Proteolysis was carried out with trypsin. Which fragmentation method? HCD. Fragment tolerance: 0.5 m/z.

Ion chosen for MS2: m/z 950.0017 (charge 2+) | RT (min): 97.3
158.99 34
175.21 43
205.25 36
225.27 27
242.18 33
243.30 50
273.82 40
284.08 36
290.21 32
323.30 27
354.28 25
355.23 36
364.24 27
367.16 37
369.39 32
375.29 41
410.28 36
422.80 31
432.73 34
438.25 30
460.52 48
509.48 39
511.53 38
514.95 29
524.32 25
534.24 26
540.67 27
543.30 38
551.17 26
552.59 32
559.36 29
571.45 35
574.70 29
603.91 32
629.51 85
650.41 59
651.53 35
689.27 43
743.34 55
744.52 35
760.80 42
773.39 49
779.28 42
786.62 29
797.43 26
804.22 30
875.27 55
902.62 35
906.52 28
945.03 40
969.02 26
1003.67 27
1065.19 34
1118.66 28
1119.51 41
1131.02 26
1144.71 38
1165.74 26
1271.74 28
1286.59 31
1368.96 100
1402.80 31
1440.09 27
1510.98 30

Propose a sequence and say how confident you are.
* LQFAAPDALADNIVVADR - 99%

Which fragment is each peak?
ion	m/z
y1+	175.21
b2-NH3+	225.27
b2+	242.18
y2+	290.21
y4+ or b4+	460.52
y5+	559.36
b7+	743.34
y7+	786.62
b8-NH3+	797.43
y12+	1271.74
y13+	1368.96
y14+ or b14+	1440.09
y15+	1510.98